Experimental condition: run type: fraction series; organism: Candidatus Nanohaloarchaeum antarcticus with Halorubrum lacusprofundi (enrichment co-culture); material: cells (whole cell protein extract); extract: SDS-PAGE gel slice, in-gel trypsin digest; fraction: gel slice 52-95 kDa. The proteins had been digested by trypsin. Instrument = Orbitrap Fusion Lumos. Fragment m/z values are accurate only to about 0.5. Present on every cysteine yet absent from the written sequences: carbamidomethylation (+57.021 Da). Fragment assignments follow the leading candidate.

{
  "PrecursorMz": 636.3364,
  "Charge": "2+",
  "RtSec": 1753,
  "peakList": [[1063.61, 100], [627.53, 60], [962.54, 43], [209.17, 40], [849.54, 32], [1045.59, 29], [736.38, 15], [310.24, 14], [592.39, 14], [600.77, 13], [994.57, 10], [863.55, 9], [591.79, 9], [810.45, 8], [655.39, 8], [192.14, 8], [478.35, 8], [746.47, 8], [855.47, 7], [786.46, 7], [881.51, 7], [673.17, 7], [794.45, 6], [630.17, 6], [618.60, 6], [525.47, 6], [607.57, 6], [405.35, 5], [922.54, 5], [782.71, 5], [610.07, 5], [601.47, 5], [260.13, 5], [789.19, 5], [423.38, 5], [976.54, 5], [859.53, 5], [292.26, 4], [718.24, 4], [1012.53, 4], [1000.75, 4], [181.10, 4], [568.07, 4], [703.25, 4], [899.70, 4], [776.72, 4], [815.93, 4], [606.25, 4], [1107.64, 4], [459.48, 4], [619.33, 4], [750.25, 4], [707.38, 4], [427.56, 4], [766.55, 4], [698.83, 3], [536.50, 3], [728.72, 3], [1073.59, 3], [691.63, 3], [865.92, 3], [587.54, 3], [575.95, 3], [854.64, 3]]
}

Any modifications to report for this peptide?
Negative.

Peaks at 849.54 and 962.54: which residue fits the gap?
Subtraction gives 113.00, which matches the residue mass of leucine or isoleucine (L/I) (113.08).

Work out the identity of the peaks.
y4 478.35
y6 +EE 736.38
y7 +I 849.54
y8 +I 962.54
y9 +T 1063.61
y10(2+) +H 600.77
b2 +AH 209.17
b3 +T 310.24
b4 +I 423.38
b5 +I 536.50
b7 +EE 794.45
b8 +S 881.51
b9 +M 1012.53
y9-H2O 1045.59
y10-H2O(2+) 591.79
b3-H2O 292.26
b4-H2O 405.35
b8-H2O 863.55
b9-H2O 994.57
b10-H2O 1107.64
a2 181.10
precursor-H2O(2+) 627.53

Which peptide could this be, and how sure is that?
AHTIIEESMLK - 0.99

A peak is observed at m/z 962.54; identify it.
The peak at m/z 962.54 is the ion y8, which here means the last 8 residues (IIEESMLK), charge 1+.

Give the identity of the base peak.
The identity of the m/z 1063.61 peak is y9: the last 9 residues (TIIEESMLK), charge 1+.

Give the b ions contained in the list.
b2, b3, b4, b5, b7, b8 and b9.